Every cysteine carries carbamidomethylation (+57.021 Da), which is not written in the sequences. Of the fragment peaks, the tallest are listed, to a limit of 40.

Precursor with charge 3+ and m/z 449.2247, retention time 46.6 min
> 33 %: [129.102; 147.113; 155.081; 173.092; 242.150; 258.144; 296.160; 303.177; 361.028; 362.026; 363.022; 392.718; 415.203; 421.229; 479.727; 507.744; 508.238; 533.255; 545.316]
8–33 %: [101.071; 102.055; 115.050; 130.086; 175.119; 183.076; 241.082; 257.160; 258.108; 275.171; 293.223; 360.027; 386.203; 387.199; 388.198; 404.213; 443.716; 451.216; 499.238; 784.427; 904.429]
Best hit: EALQEK[GG]EEQK
Confidence in the match: 99%
PTMs: a diglycine remnant of ubiquitin on K6
Mass error: +0.1 ppm
Matched intensity: 43%
Cleavages seen: 6 of 9
From protein: Splicing factor 3B subunit 2 (SF3B2, Q13435)
Protein positions: 538-547
Species: Homo sapiens
Assigned peaks: 101.071 -> imm(Q); 102.055 -> a1; 129.102 -> y1-18; 130.086 -> y1-17; 147.113 -> y1; 173.092 -> a2; 183.076 -> b2-18; 257.160 -> y2-18; 258.144 -> y2-17; 275.171 -> y2; 296.160 -> b3-18; 386.203 -> y3-18; 388.198 -> y5^2; 404.213 -> y3; 443.716 -> y6-18^2; 507.744 -> y7-18^2; 508.238 -> y7-17^2; 533.255 -> y4; 904.429 -> y6

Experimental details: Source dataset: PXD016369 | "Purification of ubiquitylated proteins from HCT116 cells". The origin of the sample is Homo sapiens. Sample conditions: strain: HCT116; material: cells; health: colon carcinoma; treatment: untreated; dose: 0 M; time: 0 min; extract: di-Gly peptide enrichment of TUBE-captured ubiquitylated proteins. Proteins were proteolysed with trypsin. The measurements were made on Q Exactive.